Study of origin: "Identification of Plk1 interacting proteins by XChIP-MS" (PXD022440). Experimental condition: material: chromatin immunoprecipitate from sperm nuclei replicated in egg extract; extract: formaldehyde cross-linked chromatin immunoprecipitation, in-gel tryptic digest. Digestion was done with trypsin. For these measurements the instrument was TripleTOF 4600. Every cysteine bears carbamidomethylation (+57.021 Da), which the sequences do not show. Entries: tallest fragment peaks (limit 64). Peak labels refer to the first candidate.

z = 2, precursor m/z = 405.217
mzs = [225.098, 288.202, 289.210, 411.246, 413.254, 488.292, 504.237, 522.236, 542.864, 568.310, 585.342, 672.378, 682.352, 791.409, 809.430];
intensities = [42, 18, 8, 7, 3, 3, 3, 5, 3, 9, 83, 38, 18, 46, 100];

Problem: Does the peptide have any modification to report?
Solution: No modifications to list.

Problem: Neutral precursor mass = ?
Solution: 808.419 Da, from (m/z − 1.00728) × 2.

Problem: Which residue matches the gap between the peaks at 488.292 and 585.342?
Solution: The gap comes to 97.050. The residue that fits is proline (P), residue mass 97.053.

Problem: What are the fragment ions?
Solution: y2 +LR 288.202; y4 +AE 488.292; y5 +P 585.342; y6 +S 672.378; b2 +HS 225.098; b5 +PAE 522.236; y5-NH3 568.310; parent 809.430

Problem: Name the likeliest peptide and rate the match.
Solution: HSPAELR
Reliability: 0.99

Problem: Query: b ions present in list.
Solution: b2 and b5.

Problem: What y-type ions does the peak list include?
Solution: y2, y4, y5 and y6.